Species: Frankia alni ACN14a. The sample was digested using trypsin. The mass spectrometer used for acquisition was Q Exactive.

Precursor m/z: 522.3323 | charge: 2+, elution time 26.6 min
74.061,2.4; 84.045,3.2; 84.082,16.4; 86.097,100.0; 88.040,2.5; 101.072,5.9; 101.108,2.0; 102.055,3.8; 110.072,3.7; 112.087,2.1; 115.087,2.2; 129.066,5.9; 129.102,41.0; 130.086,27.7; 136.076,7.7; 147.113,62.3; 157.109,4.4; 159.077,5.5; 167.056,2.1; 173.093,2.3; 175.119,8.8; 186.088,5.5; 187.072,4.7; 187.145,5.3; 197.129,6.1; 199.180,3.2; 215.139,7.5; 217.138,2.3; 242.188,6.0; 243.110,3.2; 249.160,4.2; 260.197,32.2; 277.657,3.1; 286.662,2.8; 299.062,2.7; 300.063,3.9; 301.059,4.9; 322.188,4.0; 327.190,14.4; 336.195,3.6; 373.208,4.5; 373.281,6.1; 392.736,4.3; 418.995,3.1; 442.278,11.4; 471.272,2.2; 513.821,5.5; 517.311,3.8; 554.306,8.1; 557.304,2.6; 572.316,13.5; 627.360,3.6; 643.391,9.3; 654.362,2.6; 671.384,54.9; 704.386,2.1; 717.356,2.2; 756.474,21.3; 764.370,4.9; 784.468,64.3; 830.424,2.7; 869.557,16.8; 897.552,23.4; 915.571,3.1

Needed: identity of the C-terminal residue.
Lysine, written K.

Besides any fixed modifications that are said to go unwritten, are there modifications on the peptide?
No, none to report.

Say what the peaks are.
147.113 y1, 260.197 y2, 373.281 y3, 471.272 b4, 572.316 b5, 286.662 b5++, 671.384 b6, 336.195 b6++, 784.468 b7, 392.736 b7++, 897.552 b8, 129.102 y1-H2O, 130.086 y1-NH3, 242.188 y2-H2O, 554.306 b5-H2O, 277.657 b5-H2O++, 654.362 b6-NH3, 327.190 b6-H2O++, 643.391 a6, 756.474 a7, 869.557 a8, 513.821 precursor-NH3++, 74.061 T immonium, 84.045 Q-NH3 immonium, 84.082 K-NH3 immonium, 86.097 L/I immonium, 101.072 Q immonium, 101.108 K immonium, 112.087 R-NH3 immonium

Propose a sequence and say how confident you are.
RQSVTVLLK 99%

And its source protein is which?
DNA-directed RNA polymerase subunit beta (rpoB, Q0RRT0), residues 207 to 215.